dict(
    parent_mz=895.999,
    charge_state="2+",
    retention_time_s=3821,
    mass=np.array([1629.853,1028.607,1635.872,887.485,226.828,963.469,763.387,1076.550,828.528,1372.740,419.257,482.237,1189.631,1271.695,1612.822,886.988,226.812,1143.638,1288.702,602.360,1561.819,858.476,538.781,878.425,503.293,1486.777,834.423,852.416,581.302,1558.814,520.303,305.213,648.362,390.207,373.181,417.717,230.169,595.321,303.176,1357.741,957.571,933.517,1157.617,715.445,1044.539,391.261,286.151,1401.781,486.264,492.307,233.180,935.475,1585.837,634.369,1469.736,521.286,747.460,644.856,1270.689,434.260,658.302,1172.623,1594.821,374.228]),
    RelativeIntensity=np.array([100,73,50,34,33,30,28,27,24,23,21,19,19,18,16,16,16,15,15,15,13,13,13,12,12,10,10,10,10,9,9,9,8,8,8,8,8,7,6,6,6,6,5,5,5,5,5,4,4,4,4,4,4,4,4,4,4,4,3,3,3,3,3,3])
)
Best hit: [TMTpro]-NTQDAELIVISQR 0.99
Elemental formula: C70[13C]7H132N20[15N]2O26; Calculated monoisotopic mass: 1789.9859 Da; Matched intensity: 53%; Bond coverage: 11 of 12; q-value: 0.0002; From protein: Putative transcriptional regulator (Bd3101, Q6MIQ0); Protein positions: 89-101
Peak assignments: 286.15: y2-NH3, 303.18: y2, 305.21: tag ion, 373.18: y3-NH3, 390.21: y3, 391.26: a1, 419.26: b1, 486.26: y4-NH3, 492.31: a2, 503.29: y4, 520.30: b2, 602.36: y5, 648.36: b3, 715.45: y6, 763.39: b4, 828.53: y7, 834.42: b5, 886.99: p-H2O^2, 887.49: p-NH3^2, 935.48: a6, 957.57: y8, 963.47: b6, 1028.61: y9, 1076.55: b7, 1143.64: y10, 1189.63: b8, 1270.69: b9-H2O, 1271.70: y11, 1288.70: b9, 1372.74: y12, 1401.78: b10

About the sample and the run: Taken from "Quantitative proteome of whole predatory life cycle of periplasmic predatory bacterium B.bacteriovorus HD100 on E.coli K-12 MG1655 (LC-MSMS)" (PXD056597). Derived from Bdellovibrio bacteriovorus HD100. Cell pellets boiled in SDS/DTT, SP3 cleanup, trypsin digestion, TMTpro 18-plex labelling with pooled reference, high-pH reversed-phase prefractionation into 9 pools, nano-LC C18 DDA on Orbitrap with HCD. Sample details: strain: HD100 and K-12 MG1655; material: cell pellet; genotype: wild type; medium: Ca/HEPES buffer. Proteins were subjected to digestion with trypsin. Acquisition was done on Orbitrap Fusion Lumos.